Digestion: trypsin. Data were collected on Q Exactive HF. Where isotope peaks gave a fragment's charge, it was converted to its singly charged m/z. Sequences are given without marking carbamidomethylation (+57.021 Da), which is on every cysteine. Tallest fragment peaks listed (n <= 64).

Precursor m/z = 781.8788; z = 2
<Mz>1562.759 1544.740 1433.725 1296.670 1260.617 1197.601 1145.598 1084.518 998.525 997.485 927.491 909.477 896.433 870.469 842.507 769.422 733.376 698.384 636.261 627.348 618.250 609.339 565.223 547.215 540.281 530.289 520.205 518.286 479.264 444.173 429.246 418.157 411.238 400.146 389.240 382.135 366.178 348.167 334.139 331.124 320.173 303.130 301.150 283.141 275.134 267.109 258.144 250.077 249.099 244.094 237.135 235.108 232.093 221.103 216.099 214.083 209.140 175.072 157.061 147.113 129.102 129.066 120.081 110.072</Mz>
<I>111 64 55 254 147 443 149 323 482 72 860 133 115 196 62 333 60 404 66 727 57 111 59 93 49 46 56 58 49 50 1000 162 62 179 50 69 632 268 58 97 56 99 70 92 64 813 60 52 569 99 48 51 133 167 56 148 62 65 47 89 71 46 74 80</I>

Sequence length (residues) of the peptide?
A total of 18 residues.

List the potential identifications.
SSGADFAGTAAPTPGGAK
Est. probability: 0.99

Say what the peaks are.
120.081: immonium F | 129.066: int(GA) | 129.102: y1-H2O | 147.113: y1 | 157.061: b2-H2O | 175.072: b2 | 214.083: b3-H2O | 216.099: int(SGA) | 232.093: b3 | 244.094: int(GAD) | 258.144: y3-NH3 | 275.134: a4 | 283.141: int(PGGA) | 301.150: int(AGTA) | 303.130: b4 | 331.124: int(SGAD) | 334.139: int(ADF) | 400.146: b5-H2O | 418.157: b5 | 429.246: y5 | 530.289: y6 | 547.215: b6-H2O | 565.223: b6 | 609.339: y7-H2O | 618.250: b7-H2O | 627.348: y7 | 636.261: b7 | 698.384: y8 | 769.422: y9 | 870.469: y10 | 909.477: y11-H2O | 927.491: y11 | 998.525: y12 | 1145.598: y13 | 1260.617: y14